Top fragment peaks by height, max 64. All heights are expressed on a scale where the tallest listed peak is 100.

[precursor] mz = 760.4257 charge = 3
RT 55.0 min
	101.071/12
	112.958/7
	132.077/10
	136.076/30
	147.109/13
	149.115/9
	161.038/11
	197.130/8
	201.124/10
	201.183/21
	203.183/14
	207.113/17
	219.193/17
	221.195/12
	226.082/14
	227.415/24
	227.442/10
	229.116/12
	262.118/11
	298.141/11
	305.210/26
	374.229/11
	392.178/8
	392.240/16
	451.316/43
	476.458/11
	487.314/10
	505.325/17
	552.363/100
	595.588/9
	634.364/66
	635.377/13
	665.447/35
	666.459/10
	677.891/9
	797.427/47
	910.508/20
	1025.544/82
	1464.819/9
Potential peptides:
1) [+304.2054]-SLEYLDLSFNQITK[+304.2054] [99%]
Molecular formula: C90[13C]14H167N23[15N]2O31 | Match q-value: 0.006 | Order taken from the database: L7-Q11
Annotation:
451.316	y1 +K[+304.2054]
552.363	y2 +T
665.447	y3 +I
392.240	b1 +[+304.2054]-S
505.325	b2 +L
634.364	b3 +E
797.427	b4 +Y
910.508	b5 +L
1025.544	b6 +D
1464.819	y10-H2O
487.314	b2-H2O
229.116	internal-LD
262.118	internal-FN
392.178	internal-YLD
101.071	imm. Q
136.076	imm. Y
305.210	tag ion

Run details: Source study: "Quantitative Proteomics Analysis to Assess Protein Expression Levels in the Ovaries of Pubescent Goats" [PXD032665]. Sample from Capra hircus. The study compares ovarian protein abundance between prepubertal and pubertal goats of an indigenous breed to find proteins linked to puberty onset. Left ovaries from three prepubertal and three pubertal goats were labelled with iTRAQ, pooled and analysed together by LC-MS/MS. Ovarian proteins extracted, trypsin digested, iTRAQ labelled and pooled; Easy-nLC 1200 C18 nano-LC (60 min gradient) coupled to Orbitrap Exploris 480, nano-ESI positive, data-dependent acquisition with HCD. The sample: strain: Anhui white goat; material: ovary; itraq mix: prepubertal and pubertal ovaries. Proteins were digested with trypsin.